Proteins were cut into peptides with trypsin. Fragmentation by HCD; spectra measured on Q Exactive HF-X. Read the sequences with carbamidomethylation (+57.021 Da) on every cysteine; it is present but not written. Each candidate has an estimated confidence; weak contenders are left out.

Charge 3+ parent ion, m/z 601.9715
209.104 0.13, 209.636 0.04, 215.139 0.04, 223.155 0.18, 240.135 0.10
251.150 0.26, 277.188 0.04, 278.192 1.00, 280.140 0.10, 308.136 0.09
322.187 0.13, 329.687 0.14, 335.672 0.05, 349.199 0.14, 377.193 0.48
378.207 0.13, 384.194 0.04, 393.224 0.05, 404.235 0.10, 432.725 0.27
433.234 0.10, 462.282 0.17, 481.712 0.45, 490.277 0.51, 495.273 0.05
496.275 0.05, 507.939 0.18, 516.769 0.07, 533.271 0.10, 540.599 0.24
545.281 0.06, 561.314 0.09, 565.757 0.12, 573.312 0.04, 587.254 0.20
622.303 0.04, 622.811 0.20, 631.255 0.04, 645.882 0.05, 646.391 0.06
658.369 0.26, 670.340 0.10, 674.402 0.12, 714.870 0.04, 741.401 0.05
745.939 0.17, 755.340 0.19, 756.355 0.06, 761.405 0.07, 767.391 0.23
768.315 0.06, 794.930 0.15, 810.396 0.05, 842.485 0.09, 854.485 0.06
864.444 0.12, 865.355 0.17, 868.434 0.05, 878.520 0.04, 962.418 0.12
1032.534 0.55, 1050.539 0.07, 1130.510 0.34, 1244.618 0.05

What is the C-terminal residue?
Arginine, i.e. R.

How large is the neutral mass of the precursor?
1802.893 Da, from (m/z − 1.00728) × 3.

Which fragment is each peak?
y2 (278.192), y5 (631.255), y6 (768.315), y7 (865.355), y8 (962.418), y8^2 (481.712), y10 (1130.510), y10^2 (565.757), y11^2 (622.303), y15^2 (810.396), y15^3 (540.599), b6 (561.314), b7 (674.402), b9 (842.485), y4-H3PO4 (404.235), y5-H3PO4 (533.271), y6-H3PO4 (670.340), y6-H3PO4^2 (335.672), y7-H3PO4 (767.391), y7-H3PO4^2 (384.194), y8-H3PO4 (864.444), y8-H3PO4^2 (432.725), y10-H3PO4 (1032.534), y10-H3PO4^2 (516.769), y11-H3PO4^2 (573.312), y15-H3PO4^2 (761.405), b15-H3PO4^2 (714.870), int(AH) (209.104), int(HI-CO) (223.155), int(PAA) (240.135), int(HI) (251.150), int(AAH) (280.140), int(AHI) (322.187), int(PAAH) (377.193), int(AAHI) (393.224), int(PAAHI) (490.277)

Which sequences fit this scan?
ALPAAHIPAPPHEGS[Phospho]PR[Label:13C(6)] - almost certain, 99%